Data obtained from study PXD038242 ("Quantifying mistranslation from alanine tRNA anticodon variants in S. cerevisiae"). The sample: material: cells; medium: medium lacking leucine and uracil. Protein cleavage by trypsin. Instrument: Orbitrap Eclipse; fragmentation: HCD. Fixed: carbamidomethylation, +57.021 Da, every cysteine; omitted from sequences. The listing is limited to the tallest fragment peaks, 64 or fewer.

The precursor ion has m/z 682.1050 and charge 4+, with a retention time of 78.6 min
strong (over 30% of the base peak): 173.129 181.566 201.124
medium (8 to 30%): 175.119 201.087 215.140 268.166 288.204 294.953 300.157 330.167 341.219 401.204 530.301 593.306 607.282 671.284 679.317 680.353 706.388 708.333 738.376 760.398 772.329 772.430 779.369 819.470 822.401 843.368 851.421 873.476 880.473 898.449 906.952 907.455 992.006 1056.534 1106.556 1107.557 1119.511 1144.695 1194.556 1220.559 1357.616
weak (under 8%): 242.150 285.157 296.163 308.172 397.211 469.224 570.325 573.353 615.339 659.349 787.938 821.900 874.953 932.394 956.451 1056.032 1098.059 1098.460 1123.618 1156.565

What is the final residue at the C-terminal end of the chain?
Residue: arginine (R).

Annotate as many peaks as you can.
175.119 y1 +R; 469.224 y3 +M(+15.99)F; 671.284 y5 +SD; 772.329 y6 +T; 843.368 y7 +A; 956.451 y8 +L; 1119.511 y9 +Y; 1220.559 y10 +T; 1357.616 y11 +H; 679.317 y11++; 821.900 y14++ +ATI; 906.952 y15++ +K(+42.01); 992.006 y16++ +K(+42.01); 1056.032 y18++ +GA; 1106.556 y19++ +T; 201.124 b2 +TV; 330.167 b3 +E; 401.204 b4 +A; 615.339 b6 +LT; 607.282 y5-CH4SO; 708.333 y6-CH4SO; 779.369 y7-CH4SO; 1156.565 y10-CH4SO; 874.953 y15-CH4SO++; 898.449 y15-NH3++; 173.129 a2; 300.157 internal-VEA; 822.401 y14++ isotope; 907.455 y15++ isotope; 1056.534 y18++ isotope

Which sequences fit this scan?
TVEALTGAK(+42.01)K(+42.01)ATIHTYLATSDM(+15.99)FR, 90%

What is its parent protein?
2-isopropylmalate synthase (LEU4, P06208), residues 141 to 164.

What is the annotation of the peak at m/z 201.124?
Identity of m/z 201.124: b2 - the first 2 residues (TV), charge 1+.

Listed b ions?
b2, b3, b4 and b6.